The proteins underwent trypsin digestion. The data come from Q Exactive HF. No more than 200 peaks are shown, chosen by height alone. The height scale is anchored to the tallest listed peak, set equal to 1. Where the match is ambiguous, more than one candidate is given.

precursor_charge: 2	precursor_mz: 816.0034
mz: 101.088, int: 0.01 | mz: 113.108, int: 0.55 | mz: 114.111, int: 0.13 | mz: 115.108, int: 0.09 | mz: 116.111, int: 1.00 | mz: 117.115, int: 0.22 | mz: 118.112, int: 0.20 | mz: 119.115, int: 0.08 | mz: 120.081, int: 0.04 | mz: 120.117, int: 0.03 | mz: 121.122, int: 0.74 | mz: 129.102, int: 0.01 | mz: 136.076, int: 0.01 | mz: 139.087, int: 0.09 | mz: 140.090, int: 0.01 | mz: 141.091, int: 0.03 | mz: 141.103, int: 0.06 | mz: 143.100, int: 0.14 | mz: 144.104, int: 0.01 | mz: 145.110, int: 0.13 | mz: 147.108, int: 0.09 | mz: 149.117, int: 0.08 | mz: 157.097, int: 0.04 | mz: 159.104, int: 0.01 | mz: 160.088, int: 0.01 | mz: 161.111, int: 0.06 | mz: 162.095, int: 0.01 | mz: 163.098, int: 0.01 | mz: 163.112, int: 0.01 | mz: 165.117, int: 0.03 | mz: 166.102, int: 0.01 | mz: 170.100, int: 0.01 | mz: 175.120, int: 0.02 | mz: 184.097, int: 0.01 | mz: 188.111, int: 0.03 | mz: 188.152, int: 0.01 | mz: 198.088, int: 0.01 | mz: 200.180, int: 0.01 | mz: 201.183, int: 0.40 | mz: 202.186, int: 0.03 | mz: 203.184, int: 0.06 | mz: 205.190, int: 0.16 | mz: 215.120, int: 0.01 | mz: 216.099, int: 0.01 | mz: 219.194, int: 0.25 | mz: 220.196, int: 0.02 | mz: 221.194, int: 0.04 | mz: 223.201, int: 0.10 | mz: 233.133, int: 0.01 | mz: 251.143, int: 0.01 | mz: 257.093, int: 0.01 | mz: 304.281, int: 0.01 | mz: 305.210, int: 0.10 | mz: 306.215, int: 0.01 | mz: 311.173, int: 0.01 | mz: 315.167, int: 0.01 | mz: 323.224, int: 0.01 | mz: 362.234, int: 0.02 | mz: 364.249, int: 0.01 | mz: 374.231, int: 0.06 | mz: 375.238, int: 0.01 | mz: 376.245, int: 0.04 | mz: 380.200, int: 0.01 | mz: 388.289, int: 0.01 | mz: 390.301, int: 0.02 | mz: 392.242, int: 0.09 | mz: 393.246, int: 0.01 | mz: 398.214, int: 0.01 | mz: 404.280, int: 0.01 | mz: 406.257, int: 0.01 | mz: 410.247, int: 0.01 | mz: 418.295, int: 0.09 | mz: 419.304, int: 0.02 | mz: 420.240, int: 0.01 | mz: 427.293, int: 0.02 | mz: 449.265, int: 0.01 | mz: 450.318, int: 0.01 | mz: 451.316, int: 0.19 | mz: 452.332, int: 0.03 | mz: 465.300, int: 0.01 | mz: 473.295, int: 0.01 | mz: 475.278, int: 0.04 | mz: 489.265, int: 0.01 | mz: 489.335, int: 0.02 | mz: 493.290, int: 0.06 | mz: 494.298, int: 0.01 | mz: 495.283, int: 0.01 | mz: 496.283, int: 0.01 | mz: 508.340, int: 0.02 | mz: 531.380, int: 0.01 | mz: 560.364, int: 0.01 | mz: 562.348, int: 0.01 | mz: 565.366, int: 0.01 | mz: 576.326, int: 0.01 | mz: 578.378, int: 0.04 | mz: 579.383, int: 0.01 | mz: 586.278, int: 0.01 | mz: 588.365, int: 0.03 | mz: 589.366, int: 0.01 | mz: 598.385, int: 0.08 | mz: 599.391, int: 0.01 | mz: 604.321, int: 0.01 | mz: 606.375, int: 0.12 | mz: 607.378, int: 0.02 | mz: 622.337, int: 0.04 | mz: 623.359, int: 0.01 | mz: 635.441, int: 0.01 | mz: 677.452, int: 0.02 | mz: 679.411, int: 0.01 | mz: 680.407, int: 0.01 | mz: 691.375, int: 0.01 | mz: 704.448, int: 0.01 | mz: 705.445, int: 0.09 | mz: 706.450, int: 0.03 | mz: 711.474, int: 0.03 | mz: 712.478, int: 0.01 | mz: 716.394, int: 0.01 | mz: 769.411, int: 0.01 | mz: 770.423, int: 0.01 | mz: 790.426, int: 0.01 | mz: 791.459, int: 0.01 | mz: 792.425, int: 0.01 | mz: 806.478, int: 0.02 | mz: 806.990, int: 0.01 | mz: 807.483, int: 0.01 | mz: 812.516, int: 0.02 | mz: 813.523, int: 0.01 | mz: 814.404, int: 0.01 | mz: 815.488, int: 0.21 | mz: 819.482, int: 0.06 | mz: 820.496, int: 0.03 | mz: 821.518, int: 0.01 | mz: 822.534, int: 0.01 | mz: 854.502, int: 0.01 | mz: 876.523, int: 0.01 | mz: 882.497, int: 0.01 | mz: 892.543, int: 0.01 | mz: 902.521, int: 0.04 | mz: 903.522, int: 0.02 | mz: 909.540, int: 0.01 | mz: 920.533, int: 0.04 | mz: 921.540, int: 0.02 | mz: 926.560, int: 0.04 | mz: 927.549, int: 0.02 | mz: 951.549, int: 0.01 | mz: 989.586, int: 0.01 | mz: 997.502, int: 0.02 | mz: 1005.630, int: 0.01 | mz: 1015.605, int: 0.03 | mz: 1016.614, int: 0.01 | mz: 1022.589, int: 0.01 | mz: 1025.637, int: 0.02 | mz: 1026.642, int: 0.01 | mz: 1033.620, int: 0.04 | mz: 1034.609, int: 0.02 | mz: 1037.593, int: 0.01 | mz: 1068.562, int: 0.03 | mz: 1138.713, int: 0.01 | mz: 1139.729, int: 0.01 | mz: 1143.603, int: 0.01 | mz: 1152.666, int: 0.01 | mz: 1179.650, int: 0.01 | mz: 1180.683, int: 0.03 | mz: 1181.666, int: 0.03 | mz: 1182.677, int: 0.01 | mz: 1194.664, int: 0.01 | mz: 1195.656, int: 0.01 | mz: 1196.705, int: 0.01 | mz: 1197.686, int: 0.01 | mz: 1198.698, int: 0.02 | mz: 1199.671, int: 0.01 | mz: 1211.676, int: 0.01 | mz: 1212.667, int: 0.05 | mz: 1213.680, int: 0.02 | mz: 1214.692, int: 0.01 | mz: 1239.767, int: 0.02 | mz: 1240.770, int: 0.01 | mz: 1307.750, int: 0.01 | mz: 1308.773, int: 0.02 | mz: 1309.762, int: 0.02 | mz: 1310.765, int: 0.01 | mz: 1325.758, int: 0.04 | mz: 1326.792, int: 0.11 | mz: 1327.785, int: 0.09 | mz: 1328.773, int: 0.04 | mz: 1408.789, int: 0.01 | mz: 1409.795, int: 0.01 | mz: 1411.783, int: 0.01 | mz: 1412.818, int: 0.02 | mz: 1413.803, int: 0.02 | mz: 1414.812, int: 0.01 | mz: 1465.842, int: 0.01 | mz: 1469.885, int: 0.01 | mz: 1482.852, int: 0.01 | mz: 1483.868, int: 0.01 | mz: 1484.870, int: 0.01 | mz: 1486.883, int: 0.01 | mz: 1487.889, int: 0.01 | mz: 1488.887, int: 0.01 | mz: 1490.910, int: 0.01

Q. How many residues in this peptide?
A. Its length is 9 residues.

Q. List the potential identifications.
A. [iTRAQ8plex]-STLVNTLFK[iTRAQ8plex]
Conf.: very strong, 99%
Not ruled out: n/a

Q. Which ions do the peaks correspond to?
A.
ion	m/z
reporter ion	113.108
reporter ion	114.111
reporter ion	115.108
reporter ion	116.111
reporter ion	117.115
reporter ion	118.112
reporter ion	119.115
reporter ion	120.117
reporter ion	121.122
whole tag	305.210
whole tag isotope	306.215
internal VNT	315.167
a(1)	364.249
b(1)	392.242
b(1) isotope	393.246
y(1)	451.316
a(2)	465.300
b(2)-H2O	475.278
b(2)	493.290
b(2) isotope	494.298
a(3)	578.378
a(3) isotope	579.383
b(3)-H2O	588.365
b(3)-H2O isotope	589.366
y(2)	598.385
y(2) isotope	599.391
b(3)	606.375
b(3) isotope	607.378
a(4)	677.452
b(4)	705.445
b(4) isotope	706.450
y(3)	711.474
y(3) isotope	712.478
parent-H2O^2+	806.990
y(4)	812.516
y(4) isotope	813.523
b(5)	819.482
a(6)	892.543
b(6)-H2O	902.521
b(6)-H2O isotope	903.522
y(5)-NH3	909.540
b(6)	920.533
b(6) isotope	921.540
y(5)	926.560
b(7)-H2O	1015.605
b(7)-H2O isotope	1016.614
y(6)	1025.637
y(6) isotope	1026.642
b(7)	1033.620
y(7)	1138.713
b(8)	1180.683
y(8)	1239.767
y(8) isotope	1240.770

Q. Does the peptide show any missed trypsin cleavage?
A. Zero missed sites.

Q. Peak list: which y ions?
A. y1, y2, y3, y4, y5, y6, y7 and y8.